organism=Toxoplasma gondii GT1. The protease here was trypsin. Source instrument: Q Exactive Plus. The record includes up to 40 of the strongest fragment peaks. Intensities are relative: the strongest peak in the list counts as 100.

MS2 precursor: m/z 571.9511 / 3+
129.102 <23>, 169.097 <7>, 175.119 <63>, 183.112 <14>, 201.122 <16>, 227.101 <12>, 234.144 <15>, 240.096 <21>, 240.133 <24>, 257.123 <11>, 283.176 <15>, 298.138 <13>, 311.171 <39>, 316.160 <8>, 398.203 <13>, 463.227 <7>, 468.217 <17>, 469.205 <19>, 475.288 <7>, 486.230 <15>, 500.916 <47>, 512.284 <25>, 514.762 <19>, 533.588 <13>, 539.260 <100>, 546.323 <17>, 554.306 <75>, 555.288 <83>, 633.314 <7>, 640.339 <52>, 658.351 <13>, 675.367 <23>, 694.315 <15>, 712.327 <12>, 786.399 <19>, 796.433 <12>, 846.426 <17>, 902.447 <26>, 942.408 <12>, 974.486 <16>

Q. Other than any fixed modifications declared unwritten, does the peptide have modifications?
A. Modifications to report: none.

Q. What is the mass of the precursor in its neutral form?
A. 1712.831 Da [(m/z − 1.00728) × 3].

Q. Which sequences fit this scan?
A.
1. QQQTPEAQQEALQSK - confident, 99%

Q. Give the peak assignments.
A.
234.144: y2
475.288: y4
546.323: y5
675.367: y6
257.123: b2
486.230: b4
712.327: b6
129.102: y1-H2O
786.399: y7-NH3
240.096: b2-NH3
468.217: b4-H2O
469.205: b4-NH3
694.315: b6-H2O
298.138: internal PEA

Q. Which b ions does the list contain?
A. b2, b4 and b6.

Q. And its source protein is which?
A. RNA recognition motif-containing protein (TGGT1_294710, A0A125YVJ2), residues 376 to 390.

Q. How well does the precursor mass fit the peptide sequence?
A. m/z calculated: 571.9516. Resulting error: -0.9 ppm.

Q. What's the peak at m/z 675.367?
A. Identity of m/z 675.367: y6 - the last 6 residues (EALQSK), charge 1+.